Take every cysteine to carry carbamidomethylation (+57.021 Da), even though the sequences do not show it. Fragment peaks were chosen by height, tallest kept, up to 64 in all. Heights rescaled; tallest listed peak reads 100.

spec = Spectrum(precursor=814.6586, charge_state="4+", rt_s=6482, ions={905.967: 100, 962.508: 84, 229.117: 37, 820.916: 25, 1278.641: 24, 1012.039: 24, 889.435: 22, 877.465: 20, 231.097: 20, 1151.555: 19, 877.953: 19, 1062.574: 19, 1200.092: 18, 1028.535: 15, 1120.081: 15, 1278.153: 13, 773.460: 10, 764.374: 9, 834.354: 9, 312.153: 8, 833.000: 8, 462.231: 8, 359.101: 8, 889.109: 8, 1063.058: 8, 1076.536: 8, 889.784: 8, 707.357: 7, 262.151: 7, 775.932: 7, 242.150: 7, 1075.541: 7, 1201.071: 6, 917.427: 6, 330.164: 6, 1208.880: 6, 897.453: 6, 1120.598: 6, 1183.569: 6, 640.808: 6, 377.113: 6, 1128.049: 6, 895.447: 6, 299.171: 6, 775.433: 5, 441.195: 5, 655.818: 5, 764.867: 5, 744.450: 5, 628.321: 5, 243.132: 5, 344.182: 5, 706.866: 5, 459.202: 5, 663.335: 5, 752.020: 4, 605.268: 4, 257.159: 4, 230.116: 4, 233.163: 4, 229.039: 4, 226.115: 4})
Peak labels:
y2 +SR: 262.151
y4 +AE: 462.231
y8: 834.354
y10 +IK: 1075.541
y12 2+ +HL: 663.335
y13 2+ +S: 706.866
y14 2+ +D: 764.374
y15 2+ +L: 820.916
y16 2+ +L: 877.465
y17 2+ +G: 905.967
y18 2+ +L: 962.508
y19 2+ +V: 1012.039
y20 2+ +T: 1062.574
y21 2+ +D: 1120.081
y22 2+ +C: 1200.092
y24 2+ +GV: 1278.153
b2 +VE: 229.117
b3 +T: 330.164
b4 +E: 459.202
y17-NH3 2+: 897.453
b3-H2O: 312.153
b4-H2O: 441.195
internal ET: 231.097
internal LQ: 242.150
internal EL: 243.132
internal LQG: 299.171
internal TEL: 344.182
internal CDT-H2O: 359.101
internal CDT: 377.113
y10 M+1: 1076.536
Proposed sequence: VETELQGVCDTVLGLLDSHLIKEAGDAESR at M+1 (85%)
Chemical formula: C137H228N38O51S | Calculated mass: 3253.6136 Da | Explained intensity: 66% | Bonds covered: 19 of 29 | Protein: 14-3-3 protein sigma (SFN, P31947) | Location: 88-117 | Precursor neutral mass: 3254.605 Da (M+1 peak)

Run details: The sample was prepared from Homo sapiens. Recorded for this sample: material: lung tissue; clinical group: lung adenocarcinoma tumor; method: nanoLC-MS/MS, Q Exactive Plus, data-dependent, label-free. The peptides result from digestion with trypsin. Fragmentation type: HCD.